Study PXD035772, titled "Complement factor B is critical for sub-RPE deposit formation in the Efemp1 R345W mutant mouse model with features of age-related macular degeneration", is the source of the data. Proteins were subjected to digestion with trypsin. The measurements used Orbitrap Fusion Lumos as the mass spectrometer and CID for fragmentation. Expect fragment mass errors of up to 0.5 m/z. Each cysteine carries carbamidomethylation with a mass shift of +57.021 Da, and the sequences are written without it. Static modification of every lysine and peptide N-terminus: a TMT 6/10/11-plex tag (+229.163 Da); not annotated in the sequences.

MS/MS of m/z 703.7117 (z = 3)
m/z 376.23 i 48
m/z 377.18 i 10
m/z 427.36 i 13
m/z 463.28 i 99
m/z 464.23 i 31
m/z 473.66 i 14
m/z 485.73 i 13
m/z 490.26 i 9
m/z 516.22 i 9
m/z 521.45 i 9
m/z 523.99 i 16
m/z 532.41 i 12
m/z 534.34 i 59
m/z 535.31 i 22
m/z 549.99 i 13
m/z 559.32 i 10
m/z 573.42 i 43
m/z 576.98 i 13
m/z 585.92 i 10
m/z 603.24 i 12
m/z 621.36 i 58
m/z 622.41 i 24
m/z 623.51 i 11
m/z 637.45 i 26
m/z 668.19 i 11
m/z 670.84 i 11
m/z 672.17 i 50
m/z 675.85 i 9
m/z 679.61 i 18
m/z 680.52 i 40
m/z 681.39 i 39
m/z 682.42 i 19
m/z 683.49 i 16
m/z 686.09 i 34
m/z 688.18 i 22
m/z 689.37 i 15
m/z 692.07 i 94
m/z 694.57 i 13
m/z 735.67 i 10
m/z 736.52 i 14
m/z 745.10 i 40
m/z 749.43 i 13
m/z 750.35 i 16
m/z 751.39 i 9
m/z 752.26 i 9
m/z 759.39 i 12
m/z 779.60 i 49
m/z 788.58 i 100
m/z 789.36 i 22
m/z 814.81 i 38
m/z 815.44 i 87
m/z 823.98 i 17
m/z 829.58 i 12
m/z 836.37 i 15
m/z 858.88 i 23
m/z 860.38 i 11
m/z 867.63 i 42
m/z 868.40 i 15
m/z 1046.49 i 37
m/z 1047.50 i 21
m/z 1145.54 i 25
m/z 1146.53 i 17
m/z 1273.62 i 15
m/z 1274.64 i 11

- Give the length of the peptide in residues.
  Peptide length = 15 residues.

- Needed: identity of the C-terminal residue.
  K, lysine.

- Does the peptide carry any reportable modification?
  No, none to report.

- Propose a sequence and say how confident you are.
  TLWETGEVQSQSASK (prob. 0.99)

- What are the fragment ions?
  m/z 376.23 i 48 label y1
m/z 377.18 i 10 label y1 M+1
m/z 427.36 i 13 label n/a
m/z 463.28 i 99 label y2
m/z 464.23 i 31 label y2 M+1
m/z 473.66 i 14 label n/a
m/z 485.73 i 13 label n/a
m/z 490.26 i 9 label n/a
m/z 516.22 i 9 label n/a
m/z 521.45 i 9 label n/a
m/z 523.99 i 16 label b7 2+ or y8-NH3 2+
m/z 532.41 i 12 label y8 2+
m/z 534.34 i 59 label y3
m/z 535.31 i 22 label y3 M+1
m/z 549.99 i 13 label n/a
m/z 559.32 i 10 label n/a
m/z 573.42 i 43 label b8 2+
m/z 576.98 i 13 label n/a
m/z 585.92 i 10 label n/a
m/z 603.24 i 12 label n/a
m/z 621.36 i 58 label y4
m/z 622.41 i 24 label y4 M+1
m/z 623.51 i 11 label n/a
m/z 637.45 i 26 label b9 2+
m/z 668.19 i 11 label n/a
m/z 670.84 i 11 label n/a
m/z 672.17 i 50 label n/a
m/z 675.85 i 9 label y11 2+
m/z 679.61 i 18 label n/a
m/z 680.52 i 40 label n/a
m/z 681.39 i 39 label n/a
m/z 682.42 i 19 label n/a
m/z 683.49 i 16 label n/a
m/z 686.09 i 34 label n/a
m/z 688.18 i 22 label n/a
m/z 689.37 i 15 label n/a
m/z 692.07 i 94 label n/a
m/z 694.57 i 13 label n/a
m/z 735.67 i 10 label n/a
m/z 736.52 i 14 label n/a
m/z 745.10 i 40 label b11 2+
m/z 749.43 i 13 label y5
m/z 750.35 i 16 label n/a
m/z 751.39 i 9 label n/a
m/z 752.26 i 9 label n/a
m/z 759.39 i 12 label b4
m/z 779.60 i 49 label b12-H2O 2+
m/z 788.58 i 100 label b12 2+
m/z 789.36 i 22 label n/a
m/z 814.81 i 38 label b13-H2O 2+
m/z 815.44 i 87 label n/a
m/z 823.98 i 17 label b13 2+
m/z 829.58 i 12 label n/a
m/z 836.37 i 15 label y6
m/z 858.88 i 23 label n/a
m/z 860.38 i 11 label b5
m/z 867.63 i 42 label b14 2+
m/z 868.40 i 15 label n/a
m/z 1046.49 i 37 label b7
m/z 1047.50 i 21 label b7 M+1
m/z 1145.54 i 25 label b8
m/z 1146.53 i 17 label b8 M+1
m/z 1273.62 i 15 label b9
m/z 1274.64 i 11 label b9 M+1

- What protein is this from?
  Lymphocyte-specific protein 1 (Lsp1, P19973), residues 256 to 270.

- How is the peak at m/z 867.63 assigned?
  The peak at m/z 867.63 is b14 2+: the first 14 residues (TLWETGEVQSQSAS), charge 2+.